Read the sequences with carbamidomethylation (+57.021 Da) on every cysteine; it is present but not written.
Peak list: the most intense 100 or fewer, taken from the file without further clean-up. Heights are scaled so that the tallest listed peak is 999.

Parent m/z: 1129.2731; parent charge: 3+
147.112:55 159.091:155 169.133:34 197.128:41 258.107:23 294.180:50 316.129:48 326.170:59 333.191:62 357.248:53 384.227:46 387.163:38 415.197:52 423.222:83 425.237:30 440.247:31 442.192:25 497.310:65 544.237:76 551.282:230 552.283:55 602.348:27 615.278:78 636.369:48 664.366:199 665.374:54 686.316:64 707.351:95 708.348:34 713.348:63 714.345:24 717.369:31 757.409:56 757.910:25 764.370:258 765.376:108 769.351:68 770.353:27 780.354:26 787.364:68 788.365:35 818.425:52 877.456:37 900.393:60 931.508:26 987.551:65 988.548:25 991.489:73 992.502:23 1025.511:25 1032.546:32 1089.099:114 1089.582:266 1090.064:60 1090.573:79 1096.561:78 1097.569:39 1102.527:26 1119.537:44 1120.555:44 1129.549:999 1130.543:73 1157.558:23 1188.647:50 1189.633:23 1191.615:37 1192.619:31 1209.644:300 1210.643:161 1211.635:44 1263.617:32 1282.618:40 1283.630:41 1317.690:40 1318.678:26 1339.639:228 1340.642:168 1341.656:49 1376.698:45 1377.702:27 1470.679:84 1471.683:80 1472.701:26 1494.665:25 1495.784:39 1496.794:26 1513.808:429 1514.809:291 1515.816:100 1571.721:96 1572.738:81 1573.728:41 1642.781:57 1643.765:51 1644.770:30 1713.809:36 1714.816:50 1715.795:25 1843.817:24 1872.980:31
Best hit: ALAQLPQTDSALPPVEQIPVEVGTLTDSGTPIK
Conf.: 0.99
Runners-up: n/a
PTMs: none; Monoisotopic mass: 3384.8028 Da; Precursor mass error: -1.6 ppm; Explained intensity: 42%; Cleavages seen: 16 of 32; Order not fixed by the main ion series: A1-Q4, P6-S10, P13-I18, P19-V20, S28-T30, P31-I32
Identified fragments:
y15 1513.81
b12 1209.64
y15+i 1514.81
y11 1089.58
int. PPVEQ 551.28
int. PPVEQI 664.37
b12+i 1210.64
y21^2 1089.10
y15+2i 1515.82
int. PPVE 423.22
b11 1096.56
b5 497.31
int. PVE 326.17
y15^2 757.41
y1 147.11
int. PPVEQ+i 552.28
int. PPVEQI+i 665.37
y3 357.25
y8 818.43
int. PPV 294.18
y12 1188.65
b4 384.23
y13 1317.69
b11+i 1097.57
y15-18 1495.78
b12-18 1191.62
y10 1032.55
int. LPQT 440.25
y7 717.37
b18 1872.98
b12-18+i 1192.62
int. PVEV 425.24
y6 602.35
y9 931.51
y15-18+i 1496.79
b10 1025.51
y15^2+i 757.91
int. PQTD 442.19
Likely interfering peptide: DLWEAATMGYQNIGPNYWK, charge 2, m/z 1129.02; its peaks: y2 333.19, b3 415.20, b4 544.24, b5 615.28, b6 686.32, y5 707.35, y6 764.37, b7 787.36, y7 877.46, y10 1282.62, y11 1339.64, y12 1470.68, y13 1571.72, y15 1713.81

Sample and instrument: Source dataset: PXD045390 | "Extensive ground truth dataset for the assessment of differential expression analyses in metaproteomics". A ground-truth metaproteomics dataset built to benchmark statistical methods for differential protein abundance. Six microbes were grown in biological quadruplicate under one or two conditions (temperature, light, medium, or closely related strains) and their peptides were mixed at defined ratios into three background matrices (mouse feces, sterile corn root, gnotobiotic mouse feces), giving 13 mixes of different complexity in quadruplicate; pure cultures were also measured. The sample was digested using trypsin. Peptides were fragmented with HCD and the spectra were recorded on Orbitrap Exploris 480.